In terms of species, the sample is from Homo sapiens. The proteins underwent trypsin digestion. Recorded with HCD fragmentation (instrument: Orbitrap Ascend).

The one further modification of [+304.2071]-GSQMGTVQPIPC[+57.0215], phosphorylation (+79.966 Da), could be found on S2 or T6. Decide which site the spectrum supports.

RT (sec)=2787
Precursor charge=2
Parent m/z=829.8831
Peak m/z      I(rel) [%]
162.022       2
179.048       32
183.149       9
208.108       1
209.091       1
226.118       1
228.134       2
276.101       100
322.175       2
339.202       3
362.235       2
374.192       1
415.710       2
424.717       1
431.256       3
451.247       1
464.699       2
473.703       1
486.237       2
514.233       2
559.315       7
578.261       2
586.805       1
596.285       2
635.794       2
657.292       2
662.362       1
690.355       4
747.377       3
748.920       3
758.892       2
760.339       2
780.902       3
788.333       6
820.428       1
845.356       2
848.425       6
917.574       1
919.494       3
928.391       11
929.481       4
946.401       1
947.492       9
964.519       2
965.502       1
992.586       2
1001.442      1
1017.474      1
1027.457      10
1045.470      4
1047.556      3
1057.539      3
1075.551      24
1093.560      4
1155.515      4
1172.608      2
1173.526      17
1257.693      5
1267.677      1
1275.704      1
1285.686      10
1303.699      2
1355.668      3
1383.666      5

It sits on S2: [+304.2071]-GS[+79.9663]QMGTVQPIPC[+57.0215]. On the basis of b3 at 657.292, b4 at 788.333 and b5 at 845.356, the site that fits is S2, not T6.

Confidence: secure
Labelled peaks:
179.048,y1
276.101,y2
486.237,y4
362.235,b1
657.292,b3
788.333,b4
845.356,b5
946.401,b6
1045.470,b7
1173.526,b8
1383.666,b10
431.256,b2-98
559.315,b3-98
690.355,b4-98
747.377,b5-98
848.425,b6-98
928.391,b6-18
947.492,b7-98
1027.457,b7-18
1075.551,b8-98
1155.515,b8-18
1172.608,b9-98
1285.686,b10-98
760.339,a4
1017.474,a7
1355.668,a10
226.118,int. QP
228.134,int. VQ
339.202,int. QPI